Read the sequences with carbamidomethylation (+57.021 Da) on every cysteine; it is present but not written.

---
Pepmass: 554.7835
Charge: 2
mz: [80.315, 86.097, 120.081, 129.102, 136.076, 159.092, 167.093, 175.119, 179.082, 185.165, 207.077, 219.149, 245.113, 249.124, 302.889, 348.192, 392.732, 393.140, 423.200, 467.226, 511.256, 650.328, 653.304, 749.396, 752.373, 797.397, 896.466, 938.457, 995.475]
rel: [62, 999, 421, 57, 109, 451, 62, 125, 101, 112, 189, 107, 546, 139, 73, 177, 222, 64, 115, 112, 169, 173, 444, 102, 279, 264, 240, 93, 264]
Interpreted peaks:
mz,ion
175.119,y1 +R
467.226,y3 +YE
653.304,y4 +W
752.373,y5 +V
938.457,y6 +W
995.475,y7 +G
86.097,immonium L/I
136.076,immonium Y
159.092,immonium W
Best candidate: IGWVWYER
Reliability: 99%
Other candidates: none close
Elemental formula: C55H73N13O12 | Precursor error: +2.1 ppm | Explained intensity: 46% | Bond coverage: 6 of 7 | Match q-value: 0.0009 | Protein match: Beta-glucuronidase (Gusb, P06760) | Location: 96-103 | Species: Rattus norvegicus | Termini: one end was not made by the enzyme | Residues whose order the peaks leave open: Y6-E7

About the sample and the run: Sample origin: Rattus norvegicus. Experimental condition: method: nanoLC-MS/MS, data-dependent acquisition, label-free. Digest: trypsin.